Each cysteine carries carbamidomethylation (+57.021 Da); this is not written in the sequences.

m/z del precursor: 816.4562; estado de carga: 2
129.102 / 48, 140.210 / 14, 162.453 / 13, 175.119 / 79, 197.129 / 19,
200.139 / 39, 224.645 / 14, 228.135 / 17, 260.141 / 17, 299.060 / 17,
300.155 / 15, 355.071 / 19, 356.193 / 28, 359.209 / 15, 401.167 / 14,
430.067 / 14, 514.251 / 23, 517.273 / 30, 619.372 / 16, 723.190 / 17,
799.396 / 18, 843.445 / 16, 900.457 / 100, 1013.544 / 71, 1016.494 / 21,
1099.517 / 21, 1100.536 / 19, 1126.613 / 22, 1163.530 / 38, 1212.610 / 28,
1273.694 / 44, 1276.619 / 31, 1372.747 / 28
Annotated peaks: 175.12 (y1) | 843.45 (y8) | 900.46 (y9) | 1013.54 (y10) | 1126.61 (y11) | 1273.69 (y12) | 1372.75 (y13) | 260.14 (b2) | 359.21 (b3) | 619.37 (b5) | 356.19 (internal IGAN)
Matches:
* MKVFLIGANGQIGQR 99%
Backbone bonds with an ion: 7 of 14
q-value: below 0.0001
From protein: Epimerase (BATR1942_02740, A0ABM5LUL8)
Protein positions: 1-15
Observed mass: 1630.898 Da

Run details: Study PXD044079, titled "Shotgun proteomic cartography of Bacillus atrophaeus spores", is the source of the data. organism=Bacillus atrophaeus ATCC 9372. The proteins were cleaved with trypsin. Instrument for these spectra: Q Exactive HF.